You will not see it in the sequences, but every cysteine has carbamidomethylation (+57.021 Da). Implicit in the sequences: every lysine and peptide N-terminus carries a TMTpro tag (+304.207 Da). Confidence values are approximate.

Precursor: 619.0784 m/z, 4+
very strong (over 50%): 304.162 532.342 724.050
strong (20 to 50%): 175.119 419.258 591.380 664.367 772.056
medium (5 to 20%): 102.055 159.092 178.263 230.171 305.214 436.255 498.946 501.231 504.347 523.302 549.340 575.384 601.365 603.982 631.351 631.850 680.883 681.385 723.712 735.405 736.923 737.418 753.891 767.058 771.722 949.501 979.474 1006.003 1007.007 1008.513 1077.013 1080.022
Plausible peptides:
  MLDAEDIVNTPKPDER and a sodium ion in place of a proton (+21.982 Da), position not fixed by the fragments, 90%
Protein: Alpha-actinin-2 (Actn2, Q9JI91); Position in protein: 228-243; Protein's organism: Mus musculus
Marked peaks:
| m/z | ion |
|---|---|
| 102.055 | imm. E |
| 175.119 | y1 |
| 304.162 | y2 |
| 305.214 | whole tag |
| 436.255 | b1 |
| 523.302 | y6 2+ |
| 549.340 | b2 |
| 603.982 | y13 3+ |
| 664.367 | b3 |
| 735.405 | b4 |
| 736.923 | y10 2+ |

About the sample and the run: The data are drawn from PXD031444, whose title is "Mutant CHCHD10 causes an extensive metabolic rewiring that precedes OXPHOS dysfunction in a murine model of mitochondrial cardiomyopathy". Sample: Mus musculus. Experimental condition: material: heart. Digestion enzyme: trypsin. Fragment spectra were generated by HCD and measured on Orbitrap Fusion Lumos.